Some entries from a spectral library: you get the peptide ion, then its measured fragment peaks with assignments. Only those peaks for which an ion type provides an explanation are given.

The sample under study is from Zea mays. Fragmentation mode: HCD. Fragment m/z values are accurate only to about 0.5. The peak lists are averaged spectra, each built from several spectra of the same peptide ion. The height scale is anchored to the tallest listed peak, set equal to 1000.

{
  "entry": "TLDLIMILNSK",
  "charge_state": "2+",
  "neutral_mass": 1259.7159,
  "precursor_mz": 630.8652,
  "mz": [147.15, 187.18, 197.13, 215.13, 217.13, 234.24, 312.23, 330.19, 348.22, 415.33, 425.34, 443.27, 461.37, 462.35, 538.45, 574.42, 575.47, 669.46, 705.49, 706.48, 782.59, 801.55, 818.59, 819.53, 931.64, 932.67, 1046.65, 1047.64],
  "intensity": [54, 1000, 29, 257, 58, 74, 54, 523, 205, 69, 47, 153, 237, 31, 34, 191, 49, 21, 447, 78, 25, 25, 259, 57, 99, 42, 406, 122],
  "annotation": ["y1", "a2", "b2-H2O", "b2", "y2-NH3", "y2", "b3-H2O", "b3", "y3", "a4", "b4-H2O", "b4", "y4", "y4 13C", "b5-H2O", "y5", "y5 13C", "b6-H2O", "y6", "y6 13C", "b7-H2O", "y7-NH3", "y7", "y7 13C", "y8", "y8 13C", "y9", "y9 13C"]
}
ID confidence: firm